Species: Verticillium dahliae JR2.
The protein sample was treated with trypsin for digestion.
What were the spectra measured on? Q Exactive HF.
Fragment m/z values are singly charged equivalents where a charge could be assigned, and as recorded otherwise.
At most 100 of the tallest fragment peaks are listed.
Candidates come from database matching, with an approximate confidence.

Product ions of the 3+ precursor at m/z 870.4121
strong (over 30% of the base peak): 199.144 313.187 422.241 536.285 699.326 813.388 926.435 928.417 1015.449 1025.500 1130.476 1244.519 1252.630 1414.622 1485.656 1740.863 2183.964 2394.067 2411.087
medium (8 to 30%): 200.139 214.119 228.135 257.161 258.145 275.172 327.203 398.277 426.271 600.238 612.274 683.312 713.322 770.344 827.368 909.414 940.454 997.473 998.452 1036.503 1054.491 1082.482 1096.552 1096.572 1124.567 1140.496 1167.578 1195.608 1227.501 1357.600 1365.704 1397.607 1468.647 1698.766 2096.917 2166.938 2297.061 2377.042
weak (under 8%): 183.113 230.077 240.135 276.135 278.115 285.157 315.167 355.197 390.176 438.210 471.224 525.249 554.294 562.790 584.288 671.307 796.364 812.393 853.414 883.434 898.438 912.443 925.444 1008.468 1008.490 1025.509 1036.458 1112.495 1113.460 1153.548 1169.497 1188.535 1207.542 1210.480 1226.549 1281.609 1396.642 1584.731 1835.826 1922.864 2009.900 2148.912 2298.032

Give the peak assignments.
| m/z | ion |
|---|---|
| 313.187 | b3 |
| 1244.519 | y10 |
| 1015.449 | y8 |
| 2411.087 | y22 |
| 1130.476 | y9 |
| 1414.622 | y12 |
| 199.144 | b2 |
| 1485.656 | y13 |
| 1252.630 | b13 |
| 2183.964 | y20 |
| 813.388 | y6 |
| 536.285 | y4 |
| 2394.067 | y22-NH3 |
| 928.417 | y7 |
| 1025.500 | b10 |
| 422.241 | y3 |
| 1124.567 | b11 |
| 1195.608 | b12 |
| 2166.938 | y20-NH3 |
| 200.139 | int(NL-CO) |
| 228.135 | int(NL) |
| 258.145 | y2-NH3 |
| 1397.607 | y12-NH3 |
| 275.172 | y2 |
| 2297.061 | y21 |
| 426.271 | b4 |
| 2096.917 | y19 |
| 1096.572 | a11 |
| 909.414 | y16-H2O 2+ |
| 214.119 | int(VN) |
| 398.277 | a4 |
| 1365.704 | b14 |
| 1698.766 | y15 |
| 1227.501 | y10-NH3 |
| 1468.647 | y13-NH3 |
| 257.161 | y2-H2O |
| 327.203 | int(VNL) |
| 1357.600 | y11 |
| 796.364 | y6-NH3 |
| 1835.826 | y16 |
| 230.077 | int(ND) |
| 1008.468 | b10-NH3 |
| 1584.731 | y14 |
| 1922.864 | y17 |
| 1113.460 | y9-NH3 |
| 562.790 | b11 2+ |
| 276.135 | int(FQ) |
| 315.167 | int(NLS) |
| 390.176 | int(NFQ) |
| 285.157 | int(NVA) |
| 278.115 | int(NY) |
| 2009.900 | y18 |
| 438.210 | int(SHNV) |

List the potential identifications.
VVNLSSSSHNVAGLNDSDNYNFQK
Assignment confidence: 0.99

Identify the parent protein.
WW domain-containing oxidoreductase (BJF96_g8379, A0AA44WFS7), residues 169 to 192; the same sequence is also encoded elsewhere (other genes: 1).

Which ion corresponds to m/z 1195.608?
Ion: b12. m/z: 1195.608. Corresponds to the first 12 residues (VVNLSSSSHNVA), charge 1+.

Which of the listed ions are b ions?
b2, b3, b4, b10, b11, b12, b13 and b14.